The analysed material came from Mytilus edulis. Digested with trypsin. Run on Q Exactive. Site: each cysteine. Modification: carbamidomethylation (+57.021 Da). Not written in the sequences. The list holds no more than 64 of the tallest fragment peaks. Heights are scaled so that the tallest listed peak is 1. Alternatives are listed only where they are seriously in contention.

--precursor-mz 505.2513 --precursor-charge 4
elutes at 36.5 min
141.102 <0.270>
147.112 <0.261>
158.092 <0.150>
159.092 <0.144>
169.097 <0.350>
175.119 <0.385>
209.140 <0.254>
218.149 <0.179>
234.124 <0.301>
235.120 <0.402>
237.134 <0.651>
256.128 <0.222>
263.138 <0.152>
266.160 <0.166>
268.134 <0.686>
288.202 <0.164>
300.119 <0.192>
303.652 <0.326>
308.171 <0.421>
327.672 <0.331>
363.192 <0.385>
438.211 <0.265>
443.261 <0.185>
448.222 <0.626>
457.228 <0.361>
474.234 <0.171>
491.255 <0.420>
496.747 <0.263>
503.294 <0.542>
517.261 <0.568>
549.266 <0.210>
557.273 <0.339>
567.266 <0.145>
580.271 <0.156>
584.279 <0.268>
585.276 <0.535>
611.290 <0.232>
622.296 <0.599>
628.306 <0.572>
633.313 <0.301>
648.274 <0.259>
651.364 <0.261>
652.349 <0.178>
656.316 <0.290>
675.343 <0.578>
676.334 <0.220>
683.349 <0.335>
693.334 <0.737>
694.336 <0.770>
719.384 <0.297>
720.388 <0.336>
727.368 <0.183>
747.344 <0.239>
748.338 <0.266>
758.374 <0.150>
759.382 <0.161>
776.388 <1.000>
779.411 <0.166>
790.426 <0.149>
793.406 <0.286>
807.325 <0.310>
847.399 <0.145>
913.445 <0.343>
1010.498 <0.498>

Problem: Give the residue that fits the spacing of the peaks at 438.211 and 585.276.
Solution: Measured gap 147.065 versus residue mass 147.068: a match to phenylalanine (F).

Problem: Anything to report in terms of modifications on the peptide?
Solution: No reportable modification.

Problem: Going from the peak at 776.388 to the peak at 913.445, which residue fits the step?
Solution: The gap is 137.057, which matches histidine (H), residue mass 137.059.

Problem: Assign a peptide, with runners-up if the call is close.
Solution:
  HKGDFPAPASPHTGDTLNR, probability 99%

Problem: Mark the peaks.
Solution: y1 at 175.119 | y4 at 503.294 | y6 at 675.343 | y7 at 776.388 | y8 at 913.445 | y8^2 at 457.228 | y9 at 1010.498 | y10^2 at 549.266 | y12^2 at 633.313 | b2 at 266.160 | b4 at 438.211 | b5 at 585.276 | y1-17 at 158.092 | y7-18 at 758.374 | y8-18^2 at 448.222 | y9-18^2 at 496.747 | b5-18 at 567.266 | internal-PAS at 256.128